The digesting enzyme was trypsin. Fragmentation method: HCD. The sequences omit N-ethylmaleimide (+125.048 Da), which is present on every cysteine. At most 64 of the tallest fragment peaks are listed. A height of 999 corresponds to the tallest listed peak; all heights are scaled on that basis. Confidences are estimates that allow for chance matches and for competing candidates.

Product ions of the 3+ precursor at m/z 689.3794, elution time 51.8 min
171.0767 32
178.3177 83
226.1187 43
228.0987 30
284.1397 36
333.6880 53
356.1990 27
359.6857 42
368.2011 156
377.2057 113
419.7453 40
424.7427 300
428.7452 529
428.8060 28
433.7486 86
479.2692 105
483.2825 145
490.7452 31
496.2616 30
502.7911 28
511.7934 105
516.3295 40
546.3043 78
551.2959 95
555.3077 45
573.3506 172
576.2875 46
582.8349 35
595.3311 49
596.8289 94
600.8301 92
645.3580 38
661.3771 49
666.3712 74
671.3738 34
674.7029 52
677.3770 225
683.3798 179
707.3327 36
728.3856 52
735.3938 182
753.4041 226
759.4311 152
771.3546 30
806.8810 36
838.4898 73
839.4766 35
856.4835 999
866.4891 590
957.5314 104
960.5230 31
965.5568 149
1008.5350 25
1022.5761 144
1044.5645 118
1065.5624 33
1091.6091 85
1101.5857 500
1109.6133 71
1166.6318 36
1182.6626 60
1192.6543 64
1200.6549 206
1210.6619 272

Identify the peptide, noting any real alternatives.
RGLGPNASLVGSTPWGGGVRK [99%]

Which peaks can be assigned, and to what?
856.4835 (y(8)), 866.4891 (b(9)), 428.7452 (y(8)^2), 1101.5857 (y(11)), 424.7427 (b(9)-H2O^2), 1210.6619 (b(13)), 753.4041 (b(8)), 1200.6549 (y(12)), 735.3938 (b(8)-H2O), 683.3798 (precursor-H2O^3), 573.3506 (y(6)), 368.2011 (b(8)-H2O^2), 759.4311 (y(7)), 965.5568 (b(10)), 483.2825 (b(10)^2), 1022.5761 (b(11)), 1044.5645 (y(10)), 377.2057 (b(8)^2), 479.2692 (y(9)^2), 511.7934 (b(11)^2), 957.5314 (y(9)), 551.2959 (y(11)^2), 596.8289 (b(13)-H2O^2), 600.8301 (y(12)^2), 433.7486 (b(9)^2), 1091.6091 (b(12)-H2O), 546.3043 (b(12)-H2O^2), 666.3712 (b(7)), 838.4898 (a(9)), 1109.6133 (b(12)), 1192.6543 (b(13)-H2O), 1182.6626 (a(13)), 333.6880 (b(7)^2), 595.3311 (b(6)), 555.3077 (b(12)^2), 516.3295 (y(5)), 645.3580 (b(14)-H2O^2), 284.1397 (int(PW)), 960.5230 (b(20)^2), 502.7911 (b(11)-H2O^2)